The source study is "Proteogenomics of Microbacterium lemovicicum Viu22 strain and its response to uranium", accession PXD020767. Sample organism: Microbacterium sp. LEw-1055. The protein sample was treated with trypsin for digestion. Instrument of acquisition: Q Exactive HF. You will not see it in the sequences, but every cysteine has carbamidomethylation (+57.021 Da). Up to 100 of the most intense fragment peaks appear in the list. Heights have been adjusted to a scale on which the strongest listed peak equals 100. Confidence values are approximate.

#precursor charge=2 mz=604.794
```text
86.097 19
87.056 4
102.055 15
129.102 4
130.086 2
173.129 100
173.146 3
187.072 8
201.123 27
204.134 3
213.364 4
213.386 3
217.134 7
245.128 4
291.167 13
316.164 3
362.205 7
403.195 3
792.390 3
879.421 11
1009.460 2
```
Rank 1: SLESGEPFASGK, 99%
Modified residues: none
Elemental formula: C52H81N13O20
Explained intensity: 93%
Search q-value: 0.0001
Observed mass: 1207.573 Da
Stretches of unproven order: S1-L2, G5-F8, G11-K12
Matched peaks: 86.10 is imm(L/I), 102.06 is imm(E), 129.10 is y1-18, 130.09 is y1-17, 173.13 is a2, 187.07 is internal-GE, 201.12 is b2, 204.13 is y2, 217.13 is internal-PF-28, 245.13 is internal-PF, 291.17 is y3, 316.16 is internal-PFA, 362.21 is y4, 403.20 is internal-PFAS, 792.39 is y8, 879.42 is y9